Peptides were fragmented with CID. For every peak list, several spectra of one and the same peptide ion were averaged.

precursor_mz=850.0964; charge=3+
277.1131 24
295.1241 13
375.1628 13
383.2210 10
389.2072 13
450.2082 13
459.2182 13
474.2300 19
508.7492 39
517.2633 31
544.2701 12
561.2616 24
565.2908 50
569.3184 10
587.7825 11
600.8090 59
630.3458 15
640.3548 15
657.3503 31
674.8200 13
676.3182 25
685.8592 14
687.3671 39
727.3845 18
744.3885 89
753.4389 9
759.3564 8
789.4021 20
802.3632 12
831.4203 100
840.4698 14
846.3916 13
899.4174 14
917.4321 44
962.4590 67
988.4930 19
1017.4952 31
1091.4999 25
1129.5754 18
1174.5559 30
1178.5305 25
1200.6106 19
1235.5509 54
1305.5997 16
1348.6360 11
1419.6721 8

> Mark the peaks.
389.2072 = y3 +DVR | 517.2633 = y4 +Q | 630.3458 = y5 +I | 687.3671 = y6 +G | 744.3885 = y7 +G | 831.4203 = y8 +S | 962.4590 = y9 +M | 1091.4999 = y10 +E | 1178.5305 = y11 +S | 1235.5509 = y12 +G | 1348.6360 = y13 +L | 674.8200 = y13(2+) | 1419.6721 = y14 +A | 375.1628 = b3 +LTC(cam) | 474.2300 = b4 +V | 561.2616 = b5 +S | 759.3564 = b7 +PT | 846.3916 = b8 +S | 917.4321 = b9 +A | 1129.5754 = b11 +VI | 1200.6106 = b12 +A | 899.4174 = b9-18 | 569.3184 = internal PTSAVI

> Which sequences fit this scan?
LTC(cam)VSPTSAVIALGSEMSGGIQDVR
Chance of being right: 0.99

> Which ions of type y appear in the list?
y3, y4, y5, y6, y7, y8, y9, y10, y11, y12, y13 and y14.